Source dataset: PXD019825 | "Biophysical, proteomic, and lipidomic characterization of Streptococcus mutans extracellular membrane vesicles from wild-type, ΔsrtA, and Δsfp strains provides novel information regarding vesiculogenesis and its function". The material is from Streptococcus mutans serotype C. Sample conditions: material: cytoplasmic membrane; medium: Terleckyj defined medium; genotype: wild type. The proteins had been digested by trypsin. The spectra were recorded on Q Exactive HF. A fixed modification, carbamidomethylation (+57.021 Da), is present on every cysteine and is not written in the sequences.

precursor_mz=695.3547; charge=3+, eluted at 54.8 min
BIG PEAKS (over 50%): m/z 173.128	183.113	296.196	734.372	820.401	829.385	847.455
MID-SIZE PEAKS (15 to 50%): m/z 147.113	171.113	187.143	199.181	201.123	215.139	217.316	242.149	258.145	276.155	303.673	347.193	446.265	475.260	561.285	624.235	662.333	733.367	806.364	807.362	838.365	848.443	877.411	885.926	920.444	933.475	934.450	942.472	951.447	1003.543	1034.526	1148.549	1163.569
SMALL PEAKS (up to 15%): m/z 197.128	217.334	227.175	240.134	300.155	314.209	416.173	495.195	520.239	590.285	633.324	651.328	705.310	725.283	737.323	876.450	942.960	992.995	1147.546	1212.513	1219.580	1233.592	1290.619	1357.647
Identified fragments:
m/z 147.113: y1 +K
m/z 276.155: y2 +E
m/z 347.193: y3 +A
m/z 446.265: y4 +V
m/z 561.285: y5 +D
m/z 662.333: y6 +T
m/z 733.367: y7 +A
m/z 820.401: y8 +S
m/z 933.475: y9 +I
m/z 1034.526: y10 +T
m/z 1163.569: y11 +E
m/z 1357.647: y13 +GH
m/z 829.385: y16^2 +GQD
m/z 885.926: y17^2 +I
m/z 942.472: y18^2 +L
m/z 992.995: y19^2 +T
m/z 201.123: b2 +VT
m/z 314.209: b3 +L
m/z 258.145: y2-H2O
m/z 877.411: y17-NH3^2
m/z 183.113: b2-H2O
m/z 296.196: b3-H2O
m/z 173.128: a2
m/z 171.113: internal IG
m/z 187.143: internal TL-CO
m/z 197.128: internal TL-H2O
m/z 199.181: internal LI-CO
m/z 215.139: internal TL
m/z 227.175: internal LI
m/z 300.155: internal VAE
Peptide: VTLIGQDGHETISATDVAEK - very strong
Elemental formula: C88H146N24O34
Error: -0.5 ppm
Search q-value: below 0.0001
Protein match: Alanine racemase (alr, Q8DSF4)
Location: 327-346
Neutral mass: 2083.042 Da
Stretches of unproven order: G5-D7, G8-H9